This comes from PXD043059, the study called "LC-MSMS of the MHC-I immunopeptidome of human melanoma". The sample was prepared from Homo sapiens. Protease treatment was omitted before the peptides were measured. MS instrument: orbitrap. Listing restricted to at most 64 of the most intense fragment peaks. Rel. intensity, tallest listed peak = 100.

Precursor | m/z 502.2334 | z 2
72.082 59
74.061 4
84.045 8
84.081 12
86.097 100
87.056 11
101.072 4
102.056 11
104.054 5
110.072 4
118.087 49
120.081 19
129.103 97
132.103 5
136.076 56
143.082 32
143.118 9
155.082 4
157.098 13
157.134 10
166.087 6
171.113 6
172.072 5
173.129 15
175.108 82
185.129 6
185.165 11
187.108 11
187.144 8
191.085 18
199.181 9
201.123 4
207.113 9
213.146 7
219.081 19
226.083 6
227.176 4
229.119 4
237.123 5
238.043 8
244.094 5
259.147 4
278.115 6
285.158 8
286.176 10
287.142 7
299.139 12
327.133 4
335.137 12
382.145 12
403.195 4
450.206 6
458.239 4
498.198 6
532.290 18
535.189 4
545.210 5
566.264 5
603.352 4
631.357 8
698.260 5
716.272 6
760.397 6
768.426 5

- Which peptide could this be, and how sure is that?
  SMYYNGIGV
Certainty: 99%

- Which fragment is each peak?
  72.082  imm(V)
86.097  imm(L/I)
87.056  imm(N)
104.054  imm(M)
118.087  y1
136.076  imm(Y)
143.118  int GI-CO
157.098  y2-H2O
171.113  int GI
172.072  int NG
175.108  y2
191.085  a2
219.081  b2
278.115  int YN
285.158  int NGI
299.139  int YY-CO
327.133  int YY
335.137  int YNG
382.145  b3
498.198  int YYNG
545.210  b4
698.260  b6-H2O
716.272  b6

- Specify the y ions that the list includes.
  y1 and y2.